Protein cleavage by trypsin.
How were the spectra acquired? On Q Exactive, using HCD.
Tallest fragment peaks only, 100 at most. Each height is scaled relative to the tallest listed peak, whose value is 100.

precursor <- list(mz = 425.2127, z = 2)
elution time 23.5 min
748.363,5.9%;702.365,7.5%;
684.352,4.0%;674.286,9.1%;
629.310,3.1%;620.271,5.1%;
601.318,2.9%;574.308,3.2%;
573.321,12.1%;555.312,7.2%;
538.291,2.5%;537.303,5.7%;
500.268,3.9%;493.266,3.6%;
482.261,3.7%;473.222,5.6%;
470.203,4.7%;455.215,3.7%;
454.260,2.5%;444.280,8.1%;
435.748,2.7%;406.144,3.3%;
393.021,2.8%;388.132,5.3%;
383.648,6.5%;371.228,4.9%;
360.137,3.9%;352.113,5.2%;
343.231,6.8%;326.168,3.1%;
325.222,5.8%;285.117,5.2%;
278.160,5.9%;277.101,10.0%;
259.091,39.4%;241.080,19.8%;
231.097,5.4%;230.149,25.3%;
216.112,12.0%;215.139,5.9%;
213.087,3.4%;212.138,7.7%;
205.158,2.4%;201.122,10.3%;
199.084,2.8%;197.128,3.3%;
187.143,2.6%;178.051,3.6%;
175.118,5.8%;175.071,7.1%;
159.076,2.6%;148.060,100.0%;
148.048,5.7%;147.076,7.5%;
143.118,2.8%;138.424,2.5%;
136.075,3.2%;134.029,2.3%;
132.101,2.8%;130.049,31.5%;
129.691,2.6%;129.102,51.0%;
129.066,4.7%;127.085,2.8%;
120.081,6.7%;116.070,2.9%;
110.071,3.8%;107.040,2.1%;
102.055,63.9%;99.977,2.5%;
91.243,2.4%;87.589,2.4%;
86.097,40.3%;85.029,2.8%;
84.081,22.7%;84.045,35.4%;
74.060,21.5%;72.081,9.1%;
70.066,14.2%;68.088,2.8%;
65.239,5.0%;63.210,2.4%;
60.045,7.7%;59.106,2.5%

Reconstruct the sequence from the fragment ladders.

Neutral mass 848.411 Da (precursor m/z 425.2127, 2+).

y-ion ladder, read starting at the C-terminus, from H2O plus a proton (19.018):
y1 148.060: +129.042 = E
y2 277.101: +129.041 = E
y3 406.144: +129.043 = E
y5 620.271: +214.127 = a gap consistent with L/I + T
y6 748.363: +128.092 = K
The whole peptide (MH+) lies 101.06 above the last y ion, matching T

b series, read from the N-terminus, starting from a proton (1.007):
b2 230.149: +229.142 = a gap consistent with K + T
b3 343.231: +113.082 = L/I
b4 444.280: +101.049 = T
b5 573.321: +129.041 = E
b6 702.365: +129.044 = E
From: last b ion; to: whole peptide (MH+ - H2O); difference: 129.04 = E

The assignment is TKLTEEE, and calculation gives its mass as 848.413 Da. Note that the steps do not separate L from I.

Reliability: 99%
Ions assigned:
| m/z | ion |
|---|---|
| 148.06 | y1 |
| 277.10 | y2 |
| 406.14 | y3 |
| 620.27 | y5 |
| 748.36 | y6 |
| 230.15 | b2 |
| 343.23 | b3 |
| 444.28 | b4 |
| 573.32 | b5 |
| 702.37 | b6 |
| 130.05 | y1-H2O |
| 259.09 | y2-H2O |
| 388.13 | y3-H2O |
| 212.14 | b2-H2O |
| 325.22 | b3-H2O |
| 555.31 | b5-H2O |
| 278.16 | b5-H2O²⁺ |
| 684.35 | b6-H2O |
| 74.06 | a1 |
| 187.14 | int LT-CO |
| 197.13 | int LT-H2O |
| 213.09 | int TE-H2O |
| 215.14 | int LT |
| 231.10 | int TE |
| 360.14 | int TEE |
| 473.22 | int LTEE |
| 84.05 | E-H2O immonium |
| 84.08 | K-NH3 immonium |
| 86.10 | L/I immonium |
| 102.06 | E immonium |